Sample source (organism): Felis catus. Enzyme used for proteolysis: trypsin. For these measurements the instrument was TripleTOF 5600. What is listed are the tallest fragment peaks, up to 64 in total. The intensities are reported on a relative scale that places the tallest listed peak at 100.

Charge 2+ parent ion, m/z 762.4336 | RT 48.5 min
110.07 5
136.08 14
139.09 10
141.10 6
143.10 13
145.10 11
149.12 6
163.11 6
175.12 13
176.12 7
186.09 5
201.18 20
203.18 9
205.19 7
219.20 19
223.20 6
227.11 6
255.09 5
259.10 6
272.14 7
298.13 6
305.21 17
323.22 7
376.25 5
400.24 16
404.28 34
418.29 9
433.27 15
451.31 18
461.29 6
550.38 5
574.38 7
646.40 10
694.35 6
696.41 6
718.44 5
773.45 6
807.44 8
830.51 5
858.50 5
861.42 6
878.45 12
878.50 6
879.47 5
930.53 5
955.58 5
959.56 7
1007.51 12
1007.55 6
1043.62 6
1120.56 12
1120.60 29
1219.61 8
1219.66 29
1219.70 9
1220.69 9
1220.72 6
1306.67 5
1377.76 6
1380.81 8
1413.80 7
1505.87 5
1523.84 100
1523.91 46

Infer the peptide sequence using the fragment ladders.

Precursor record: m/z 762.4336 | charge 2+ | neutral mass 1522.853 Da.

The y series goes from the C-terminus, and its starting value is water plus a proton (19.018):
y1 175.12: +156.10 = R
y? 694.35: +519.23 = a gap (residues unknown)
y? 807.44: +113.09 = L/I
y? 1007.51: +200.07 = a gap consistent with A + E
y? 1120.60: +113.09 = L/I
Interval from the last y ion to the full peptide (MH+): 403.26 = V with the terminal +304.21

Here is the b series, read from the N-terminus and starting from a proton (1.007):
b1 404.28: +403.27 = V with the terminal +304.21
b3 646.40: +242.12 = a gap consistent with E + L/I, or N + Q
b5 830.51: +184.11 = a gap consistent with A + L/I
b6 959.56: +129.05 = E

From b 646.40, y 1007.51 and the neutral mass: 129.04 = E
From b 646.40, y 807.44 and the neutral mass: 71.03 = A
From b 959.56, y 175.12 and the neutral mass: 390.19 = a gap (residues unknown)

From these steps alone: (itraq8)-VLEALE[gap 390.19]R. Any L could be I.

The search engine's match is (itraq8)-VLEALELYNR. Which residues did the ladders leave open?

390.19: LYN, 390.190 by calculation
The whole peptide comes to 1522.866 Da, against 1522.853 measured.

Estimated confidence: secure, 99%
Labelled peaks: b(1) at 404.28; y(9) at 1120.60; cleaved tag at 305.21; Imm-Y at 136.08; y(1) at 175.12; y(7) at 878.45; y(8) at 1007.51; b(3) at 646.40; y(6) at 807.44; y(2)-NH3 at 272.14; b(6) at 959.56; y(5) at 694.35; y(7)-NH3 at 861.42; b(5) at 830.51